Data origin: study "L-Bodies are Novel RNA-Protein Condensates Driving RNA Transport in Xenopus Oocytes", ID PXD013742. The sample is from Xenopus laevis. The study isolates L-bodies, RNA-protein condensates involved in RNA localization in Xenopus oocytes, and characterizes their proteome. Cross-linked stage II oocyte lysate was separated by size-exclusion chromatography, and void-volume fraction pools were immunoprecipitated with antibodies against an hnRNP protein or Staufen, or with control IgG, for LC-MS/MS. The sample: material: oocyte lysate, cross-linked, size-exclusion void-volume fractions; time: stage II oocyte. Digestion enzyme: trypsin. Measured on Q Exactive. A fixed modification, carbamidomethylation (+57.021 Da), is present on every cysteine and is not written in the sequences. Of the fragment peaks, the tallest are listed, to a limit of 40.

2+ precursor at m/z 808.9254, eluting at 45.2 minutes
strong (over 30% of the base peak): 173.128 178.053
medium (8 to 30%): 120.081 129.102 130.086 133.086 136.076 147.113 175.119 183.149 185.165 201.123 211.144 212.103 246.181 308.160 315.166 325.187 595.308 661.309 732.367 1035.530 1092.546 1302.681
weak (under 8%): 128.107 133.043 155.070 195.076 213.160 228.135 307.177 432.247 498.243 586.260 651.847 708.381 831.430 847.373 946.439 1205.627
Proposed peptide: SINPLGGFVHYGEVK
Confidence in the match: 0.99
Not ruled out: n/a
Mods: none
Molecular formula: C75H113N19O21
Neutral mass: 1615.836 Da
Order not shown by the fragments: S1-I2, G7-F8, G12-E13
Ion assignments: [(120.081, "F immonium"), (129.102, "y1-H2O"), (130.086, "y1-NH3"), (136.076, "Y immonium"), (147.113, "y1"), (173.128, "a2"), (183.149, "int(PL-CO)"), (201.123, "b2"), (211.144, "int(PL)"), (212.103, "int(NP)"), (228.135, "int(IN)"), (246.181, "y2"), (315.166, "b3"), (325.187, "int(INP)"), (432.247, "y4"), (595.308, "y5"), (651.847, "y12++"), (732.367, "y6"), (831.430, "y7"), (1035.530, "y9"), (1092.546, "y10"), (1205.627, "y11"), (1302.681, "y12")]